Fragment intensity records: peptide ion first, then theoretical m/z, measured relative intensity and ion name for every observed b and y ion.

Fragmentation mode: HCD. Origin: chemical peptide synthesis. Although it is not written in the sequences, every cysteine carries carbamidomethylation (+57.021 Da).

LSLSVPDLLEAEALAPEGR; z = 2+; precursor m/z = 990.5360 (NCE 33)
175.119; 4 y1
201.123; 15 b2
232.140; 8 y2
314.207; 2 b3
361.183; 1 y3
401.239; 5 b4
458.236; 19 y4
500.308; 1 b5
529.273; 12 y5
642.357; 5 y6
713.394; 12 y7
740.886; 1 y14^2
842.437; 7 y8
913.474; 14 y9
1042.516; 15 y10
1155.600; 13 y11
1268.684; 11 y12
1383.711; 4 y13
1480.764; 100 y14
1579.833; 3 y15
1666.865; 3 y16
1779.949; 1 y17

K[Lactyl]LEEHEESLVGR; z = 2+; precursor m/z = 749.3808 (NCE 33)
175.119; 64 y1
314.207; 7 b2
331.209; 28 y3
531.325; 47 y5
660.367; 52 y6
789.410; 100 y7

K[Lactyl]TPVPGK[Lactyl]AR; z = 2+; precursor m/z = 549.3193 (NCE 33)
175.119; 2 y1
246.156; 1 y2
298.176; 1 b5^2
300.677; 16 y5^2
302.171; 15 b2
350.211; 1 y6^2
398.737; 2 y7^2
399.224; 2 b3
446.272; 1 y3
449.261; 1 y8^2
498.292; 1 b4
503.294; 2 y4
600.346; 68 y5
699.415; 3 y6
796.468; 100 y7
897.515; 5 y8

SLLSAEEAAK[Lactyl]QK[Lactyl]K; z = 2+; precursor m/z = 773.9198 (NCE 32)
147.113; 19 y1
201.123; 100 b2
314.207; 21 b3
347.229; 21 y2
401.239; 17 b4
409.243; 2 y6^2
473.764; 1 y7^2
475.287; 19 y3
538.285; 1 y8^2
573.804; 1 y9^2
617.320; 1 y10^2
675.404; 26 y4
730.362; 5 b7
746.441; 24 y5
801.399; 3 b8
817.478; 34 y6
872.436; 2 b9
946.520; 27 y7
1072.552; 1 b10
1075.563; 33 y8
1146.600; 18 y9
1200.611; 1 b11
1233.632; 34 y10
1346.716; 9 y11
1400.727; 1 b12

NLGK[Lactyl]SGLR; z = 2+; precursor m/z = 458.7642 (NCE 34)
175.119; 13 y1
228.134; 9 b2
285.156; 1 b3
288.203; 2 y2
315.166; 1 b6^2
316.690; 1 y5^2
345.201; 1 y6^2
345.224; 6 y3
401.743; 1 y7^2
432.257; 23 y4
632.373; 11 y5
689.394; 100 y6
802.478; 4 y7

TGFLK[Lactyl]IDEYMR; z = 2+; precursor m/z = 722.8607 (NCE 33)
159.076; 11 b2
175.119; 37 y1
306.145; 56 b3
419.229; 7 b4
469.223; 12 y3
513.750; 3 y7^2
570.285; 3 b9^2
570.292; 3 y8^2
598.265; 30 y4
619.345; 7 b5
713.292; 46 y5
732.429; 3 b6
826.376; 99 y6
1026.492; 100 y7
1139.562; 42 b9
1139.577; 42 y8
1286.645; 5 y9
1343.666; 4 y10

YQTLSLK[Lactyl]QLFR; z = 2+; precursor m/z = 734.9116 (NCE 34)
175.119; 12 y1
292.129; 38 b2
322.187; 11 y2
382.227; 1 y5^2
393.177; 13 b3
435.271; 9 y3
563.330; 15 y4
763.446; 26 y5
876.530; 22 y6
963.562; 79 y7
1076.646; 38 y8
1147.636; 1 b9
1177.694; 100 y9
1305.753; 2 y10

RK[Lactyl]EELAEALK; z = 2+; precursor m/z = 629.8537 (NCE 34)
147.113; 57 y1
260.197; 28 y2
331.234; 20 y3
357.224; 2 b2
364.701; 9 b5^2
400.219; 15 b6^2
460.277; 7 y4
464.740; 16 b7^2
486.267; 4 b3
500.259; 6 b8^2
531.314; 4 y5
615.310; 17 b4
644.398; 4 y6
728.394; 33 b5
799.431; 38 b6
928.473; 82 b7
999.511; 100 b8
1102.599; 4 y9
1112.595; 44 b9

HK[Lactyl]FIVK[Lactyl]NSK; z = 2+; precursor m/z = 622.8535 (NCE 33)
147.113; 17 y1
234.145; 20 y2
338.182; 100 b2
348.188; 34 y3
449.263; 3 b6^2
485.251; 18 b3
548.304; 32 y4
554.324; 3 y8^2
598.335; 23 b4
647.372; 29 y5
697.403; 28 b5
760.456; 23 y6
897.519; 17 b6
907.525; 86 y7
1011.562; 7 b7
1098.594; 4 b8
1107.641; 42 y8

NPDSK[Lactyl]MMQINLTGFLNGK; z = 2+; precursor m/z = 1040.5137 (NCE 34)
147.113; 81 y1
204.134; 66 y2
212.103; 85 b2
318.177; 100 y3
431.261; 57 y4
614.278; 66 b5
616.276; 44 b10^2
635.351; 44 y6
736.399; 62 y7

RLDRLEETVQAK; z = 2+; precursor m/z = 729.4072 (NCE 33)
147.113; 15 y1
218.150; 21 y2
270.192; 6 b2
346.208; 15 y3
385.219; 65 b3
445.277; 7 y4
456.749; 10 b7^2
507.272; 11 b8^2
541.320; 7 b4
546.325; 15 y5
556.807; 31 b9^2
620.836; 100 b10^2
654.405; 5 b5
656.354; 67 b11^2
675.367; 14 y6
783.447; 13 b6
912.490; 8 b7
917.494; 4 y8
1073.595; 49 y9
1112.606; 13 b9
1188.622; 3 y10
1240.664; 4 b10
1301.706; 7 y11
1311.702; 3 b11

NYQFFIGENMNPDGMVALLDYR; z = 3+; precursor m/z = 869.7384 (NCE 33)
175.119; 22 y1
278.114; 13 b2
338.182; 100 y2
340.192; 3 y5^2
406.172; 36 b3
453.209; 12 y3
553.241; 16 b4
566.293; 12 y4
625.316; 3 y11^2
679.377; 19 y5
700.309; 7 b5
750.414; 48 y6
813.393; 5 b6
849.483; 32 y7
869.400; 32 y15^2
980.523; 7 y8
1037.545; 38 y9
1152.572; 14 y10
1244.541; 2 b10
1249.625; 64 y11
1363.667; 8 y12

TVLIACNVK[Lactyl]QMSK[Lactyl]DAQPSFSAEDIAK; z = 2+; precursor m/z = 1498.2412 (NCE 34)
201.123; 35 b2
314.207; 55 b3
733.373; 31 y7
1064.526; 100 y10